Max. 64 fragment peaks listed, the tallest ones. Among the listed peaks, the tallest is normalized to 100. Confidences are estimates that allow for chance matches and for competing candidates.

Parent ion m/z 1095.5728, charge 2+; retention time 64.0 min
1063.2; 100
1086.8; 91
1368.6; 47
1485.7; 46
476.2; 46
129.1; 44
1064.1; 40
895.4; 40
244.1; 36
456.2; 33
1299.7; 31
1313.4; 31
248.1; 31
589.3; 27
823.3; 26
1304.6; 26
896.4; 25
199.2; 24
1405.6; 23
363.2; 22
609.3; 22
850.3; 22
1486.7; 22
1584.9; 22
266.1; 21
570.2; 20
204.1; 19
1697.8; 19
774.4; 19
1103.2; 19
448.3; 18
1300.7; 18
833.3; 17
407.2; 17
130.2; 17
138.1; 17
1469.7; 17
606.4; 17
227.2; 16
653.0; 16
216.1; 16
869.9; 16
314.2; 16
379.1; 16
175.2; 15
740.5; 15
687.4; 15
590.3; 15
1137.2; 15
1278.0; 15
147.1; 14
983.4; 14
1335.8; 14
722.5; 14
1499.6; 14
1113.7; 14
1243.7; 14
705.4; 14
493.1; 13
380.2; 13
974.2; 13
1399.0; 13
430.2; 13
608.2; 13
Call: QHNILVSVGEDEEGINPLVK (0.99)
Intensity explained: 43%
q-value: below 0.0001
Taxon: Xenopus laevis
Order not shown by the fragments: Q1-H2, N3-I4, S7-V8, G9-E10, D11-E13, G14-I15, P17-V19
Identified fragments:
y1-H2O 129.1
y1 147.1
b2-H2O 248.1
b2 266.1
b3-NH3 363.2
y4 456.2
b4-NH3 476.2
b4 493.1
y5 570.2
b5-NH3 589.3
b5 606.4
b6-H2O 687.4
b6 705.4
y7-H2O 722.5
y7 740.5
b7-H2O 774.4
precursor-H2O(2+) 1086.8
y10 1113.7
y12 1299.7
y12 M+1 1300.7
b12-NH3 1304.6
y14 1485.7
y14 M+1 1486.7
y15 1584.9
y16 1697.8

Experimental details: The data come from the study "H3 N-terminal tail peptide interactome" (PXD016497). Derived from Xenopus laevis. The sample: material: egg extract; extract: biotinylated H3.3 N-terminal tail peptide pull-down, streptavidin beads. Enzymatic digestion was performed using trypsin. MS instrument: Orbitrap Fusion | fragmentation: HCD. MS2 resolution: low (0.5 m/z tolerance).